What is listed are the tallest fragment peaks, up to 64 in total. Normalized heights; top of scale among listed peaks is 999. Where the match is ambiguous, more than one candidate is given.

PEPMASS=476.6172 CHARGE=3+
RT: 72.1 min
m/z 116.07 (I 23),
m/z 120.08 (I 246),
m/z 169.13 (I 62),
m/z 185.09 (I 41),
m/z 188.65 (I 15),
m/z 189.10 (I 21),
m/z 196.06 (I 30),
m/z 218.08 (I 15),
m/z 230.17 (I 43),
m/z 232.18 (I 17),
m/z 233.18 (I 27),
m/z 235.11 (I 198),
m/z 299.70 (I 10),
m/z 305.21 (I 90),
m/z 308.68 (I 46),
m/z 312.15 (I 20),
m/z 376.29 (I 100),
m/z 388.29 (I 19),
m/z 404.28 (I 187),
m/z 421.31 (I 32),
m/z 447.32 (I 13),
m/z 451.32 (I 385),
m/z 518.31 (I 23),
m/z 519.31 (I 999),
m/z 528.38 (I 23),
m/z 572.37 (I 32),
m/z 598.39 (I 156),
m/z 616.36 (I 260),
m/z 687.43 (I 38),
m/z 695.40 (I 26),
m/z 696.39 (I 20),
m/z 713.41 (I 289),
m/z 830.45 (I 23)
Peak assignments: 451.32 is y1 +K(+304.21); 598.39 is y2 +F; 299.70 is y2²⁺; 713.41 is y3 +N(+0.98); 404.28 is b1 +(+304.21)-V; 519.31 is b2 +D; 616.36 is b3 +P; 830.45 is b5 +VN(+0.98); 695.40 is y3-H2O; 696.39 is y3-NH3; 376.29 is a1; 312.15 is internal-DPV; 120.08 is Imm-F; 305.21 is cleaved tag
Peptide: (+304.21)-VDPVN(+0.98)FK(+304.21)
Match confidence: 99%
Monoisotopic mass: 1426.8317 Da | Precursor mass error: -1.4 ppm | Share of listed intensity explained: 80% | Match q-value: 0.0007 | Observed mass: 1426.830 Da

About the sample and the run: The sample was obtained from Homo sapiens. Cleavage enzyme: trypsin. MS instrument: Orbitrap Exploris 480 | fragmentation: HCD.